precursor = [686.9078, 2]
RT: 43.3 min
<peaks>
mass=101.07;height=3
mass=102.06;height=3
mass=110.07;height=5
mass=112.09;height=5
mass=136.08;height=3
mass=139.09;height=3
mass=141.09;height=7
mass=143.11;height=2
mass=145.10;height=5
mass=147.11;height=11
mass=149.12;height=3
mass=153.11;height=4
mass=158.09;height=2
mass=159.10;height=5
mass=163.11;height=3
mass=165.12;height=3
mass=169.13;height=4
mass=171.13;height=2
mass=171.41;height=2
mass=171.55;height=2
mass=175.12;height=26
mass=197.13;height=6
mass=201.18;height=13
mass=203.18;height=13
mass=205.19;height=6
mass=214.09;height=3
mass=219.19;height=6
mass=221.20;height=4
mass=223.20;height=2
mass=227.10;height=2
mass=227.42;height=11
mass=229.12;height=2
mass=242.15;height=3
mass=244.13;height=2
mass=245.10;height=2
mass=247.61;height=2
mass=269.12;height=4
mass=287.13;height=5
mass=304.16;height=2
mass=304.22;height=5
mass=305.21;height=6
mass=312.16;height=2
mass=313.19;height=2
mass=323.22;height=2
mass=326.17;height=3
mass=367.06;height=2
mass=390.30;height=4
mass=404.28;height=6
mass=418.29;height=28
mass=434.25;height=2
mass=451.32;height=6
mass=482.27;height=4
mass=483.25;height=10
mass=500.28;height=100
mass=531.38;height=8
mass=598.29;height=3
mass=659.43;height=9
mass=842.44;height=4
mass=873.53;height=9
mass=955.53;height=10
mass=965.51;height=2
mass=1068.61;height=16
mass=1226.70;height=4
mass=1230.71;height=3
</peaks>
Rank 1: [iTRAQ8plex]-LLQVDPVER
Estimated confidence: 98%
Mods: an iTRAQ 8-plex tag on the N-terminus | Elemental formula: C54[13C]7H105N16[15N]O18 | Theoretical neutral mass: 1371.8029 Da | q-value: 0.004 | Precursor neutral mass: 1371.801 Da
Labelled peaks: 101.07 = imm(Q), 102.06 = imm(E), 112.09 = imm(R-NH3), 158.09 = y1-NH3, 169.13 = internal PV-CO, 175.12 = y1, 197.13 = internal PV, 229.12 = internal VE, 242.15 = internal LQ, 287.13 = y2-NH3, 304.16 = y2, 326.17 = internal PVE, 390.30 = a1, 418.29 = b1, 482.27 = y4-H2O, 483.25 = y4-NH3, 500.28 = y4, 531.38 = b2, 598.29 = y5-NH3, 659.43 = b3, 842.44 = y7, 873.53 = b5, 955.53 = y8

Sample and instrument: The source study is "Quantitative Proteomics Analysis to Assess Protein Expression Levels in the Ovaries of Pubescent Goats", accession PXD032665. Species sampled: Capra hircus. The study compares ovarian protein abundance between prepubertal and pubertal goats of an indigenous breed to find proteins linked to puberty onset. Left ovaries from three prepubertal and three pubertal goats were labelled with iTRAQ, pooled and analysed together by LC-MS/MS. Recorded for this sample: strain: Anhui white goat; material: ovary; itraq mix: prepubertal and pubertal ovaries. Digested with trypsin. For these measurements the instrument was Q Exactive HF.